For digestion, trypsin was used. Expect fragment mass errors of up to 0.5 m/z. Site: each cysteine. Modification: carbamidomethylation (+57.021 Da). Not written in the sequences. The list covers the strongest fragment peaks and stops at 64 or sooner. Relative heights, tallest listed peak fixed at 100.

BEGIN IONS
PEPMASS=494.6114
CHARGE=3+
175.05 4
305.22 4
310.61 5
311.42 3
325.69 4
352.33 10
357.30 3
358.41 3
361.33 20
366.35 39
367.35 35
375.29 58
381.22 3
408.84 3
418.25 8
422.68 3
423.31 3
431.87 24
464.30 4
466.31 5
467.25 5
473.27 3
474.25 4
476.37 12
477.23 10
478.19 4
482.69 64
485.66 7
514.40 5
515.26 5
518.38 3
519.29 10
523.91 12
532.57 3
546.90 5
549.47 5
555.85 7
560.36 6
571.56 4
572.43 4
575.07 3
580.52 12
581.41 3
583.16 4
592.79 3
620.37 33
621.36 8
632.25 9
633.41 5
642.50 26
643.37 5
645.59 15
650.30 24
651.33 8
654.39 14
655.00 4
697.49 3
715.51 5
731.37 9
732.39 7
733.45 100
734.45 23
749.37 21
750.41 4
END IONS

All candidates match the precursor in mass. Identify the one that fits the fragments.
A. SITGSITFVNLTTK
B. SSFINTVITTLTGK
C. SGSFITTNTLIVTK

Candidate B: SSFINTVITTLTGK.

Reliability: 99%
Ion assignments: 305.22 is y_3; 418.25 is y_4; 519.29 is y_5; 620.37 is y_6; 733.45 is y_7; 654.39 is y_12++; 175.05 is b_2; 650.30 is b_6; 749.37 is b_7; 375.29 is b_7++; 431.87 is b_8++; 482.69 is b_9++; 645.59 is y_12-H2O++; 632.25 is b_6-H2O; 731.37 is b_7-H2O; 366.35 is b_7-H2O++; 523.91 is b_10-H2O++; 621.36 is y_6 isotope; 633.41 is b_6-H2O isotope; 651.33 is b_6 isotope; 734.45 is y_7 isotope; 750.41 is b_7 isotope